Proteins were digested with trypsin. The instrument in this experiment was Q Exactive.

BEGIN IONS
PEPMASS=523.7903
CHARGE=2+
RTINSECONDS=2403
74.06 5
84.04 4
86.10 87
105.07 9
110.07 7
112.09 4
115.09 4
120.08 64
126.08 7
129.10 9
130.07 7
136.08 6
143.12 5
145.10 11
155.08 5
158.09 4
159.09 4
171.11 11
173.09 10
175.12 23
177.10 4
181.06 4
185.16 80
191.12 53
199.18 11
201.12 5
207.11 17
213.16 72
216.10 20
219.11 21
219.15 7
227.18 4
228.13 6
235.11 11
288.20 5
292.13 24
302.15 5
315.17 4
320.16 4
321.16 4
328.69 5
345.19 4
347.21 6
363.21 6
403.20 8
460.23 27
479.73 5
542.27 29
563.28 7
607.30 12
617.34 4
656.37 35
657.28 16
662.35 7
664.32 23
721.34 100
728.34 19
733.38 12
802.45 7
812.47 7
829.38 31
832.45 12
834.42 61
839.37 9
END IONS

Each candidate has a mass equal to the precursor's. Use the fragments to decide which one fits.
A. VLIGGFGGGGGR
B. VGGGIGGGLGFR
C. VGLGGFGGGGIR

A

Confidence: almost certain
Fragment assignments:
721.34 → y9
86.10 → L/I immonium
185.16 → a2
213.16 → b2
120.08 → F immonium
834.42 → y10
460.23 → y6
175.12 → y1
664.32 → y8
607.30 → y7
171.11 → internal IG
199.18 → internal LI-CO
403.20 → y5
228.13 → internal IGG
143.12 → internal IG-CO
158.09 → y1-NH3
227.18 → internal LI
112.09 → R-NH3 immonium